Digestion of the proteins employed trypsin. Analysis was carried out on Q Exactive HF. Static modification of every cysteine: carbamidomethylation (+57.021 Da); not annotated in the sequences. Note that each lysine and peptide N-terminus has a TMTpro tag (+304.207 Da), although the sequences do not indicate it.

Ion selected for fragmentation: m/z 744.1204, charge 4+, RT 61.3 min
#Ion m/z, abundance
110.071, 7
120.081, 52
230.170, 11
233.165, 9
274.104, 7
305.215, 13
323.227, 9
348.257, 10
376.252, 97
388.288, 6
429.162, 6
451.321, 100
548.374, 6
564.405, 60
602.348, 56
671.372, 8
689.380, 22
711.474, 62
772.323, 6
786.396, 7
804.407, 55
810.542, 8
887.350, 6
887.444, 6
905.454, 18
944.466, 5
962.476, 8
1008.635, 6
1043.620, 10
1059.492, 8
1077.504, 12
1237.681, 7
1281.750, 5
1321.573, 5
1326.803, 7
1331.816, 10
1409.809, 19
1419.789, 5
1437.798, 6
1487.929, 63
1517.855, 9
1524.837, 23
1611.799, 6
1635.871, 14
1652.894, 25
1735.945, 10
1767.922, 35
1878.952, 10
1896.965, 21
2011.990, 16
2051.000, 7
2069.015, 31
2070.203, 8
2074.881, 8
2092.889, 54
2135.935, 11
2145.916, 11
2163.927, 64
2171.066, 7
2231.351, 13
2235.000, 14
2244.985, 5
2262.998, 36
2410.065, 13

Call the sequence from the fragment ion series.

Precursor record: m/z 744.1204 | charge 4+ | neutral mass 2972.452 Da.

From a start of water plus a proton (19.018), the y ions read from the C-terminal end:
y1 451.321: +432.303 = K(+304.21)
y2 564.405: +113.084 = L/I
y3 711.474: +147.069 = F
y4 810.542: +99.068 = V
y? 1281.750: +471.208 = a gap, not read here
y? 1409.809: +128.059 = Q
y? 1524.837: +115.028 = D
y? 1652.894: +128.057 = Q
y? 1767.922: +115.028 = D
y? 1896.965: +129.043 = E
y? 2011.990: +115.025 = D
y? 2069.015: +57.025 = G
MH+ minus the last y ion: 904.44 = a gap, not read here

b series read N-terminus first; origin at a proton (1.007):
b1 376.252: +375.245 = A with the terminal +304.21
b3 602.348: +226.096 = a gap that could be E + P
b4 689.380: +87.032 = S
b5 804.407: +115.027 = D
b6 905.454: +101.047 = T
b7 962.476: +57.022 = G
b8 1077.504: +115.028 = D
b10 1321.573: +244.069 = a gap that could be D + E, or M(+15.99) + P
b? 2092.889: +771.316 = a gap, not read here
b? 2163.927: +71.038 = A
b? 2262.998: +99.071 = V
b? 2410.065: +147.067 = F
Mass difference, last b ion to MH+ minus H2O: 545.38 = a gap that could be K(+304.21) + L/I

From b 2092.889, y 1281.750 and the neutral mass: 400.17 = a gap, not read here

From these steps alone: A<gap 226.096>SDTGDEDQDQ<gap 400.17>AVFLK. Each L may be isoleucine.

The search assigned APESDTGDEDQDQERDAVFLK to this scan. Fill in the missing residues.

The gap of 226.096 is PE, calculated 226.095.
The gap of 400.17 is ERD, calculated 400.171.
The whole peptide comes to 2972.450 Da, against 2972.452 measured.

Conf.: almost certain
Identified fragments:
120.081 → immonium F
274.104 → internal DTG
305.215 → intact tag
348.257 → a1
376.252 → b1
429.162 → internal PESD
451.321 → y1
564.405 → y2
602.348 → b3
671.372 → b4-18
689.380 → b4
711.474 → y3
786.396 → b5-18
804.407 → b5
810.542 → y4
887.444 → b6-18
905.454 → b6
944.466 → b7-18
962.476 → b7
1059.492 → b8-18
1077.504 → b8
1281.750 → y8
1321.573 → b10
1409.809 → y9
1524.837 → y10
1635.871 → y11-17
1652.894 → y11
1767.922 → y12
1878.952 → y13-18
1896.965 → y13
2011.990 → y14
2051.000 → y15-18
2069.015 → y15
2074.881 → b16-18
2092.889 → b16
2135.935 → a17
2145.916 → b17-18
2163.927 → b17
2235.000 → a18
2244.985 → b18-18
2262.998 → b18
2410.065 → b19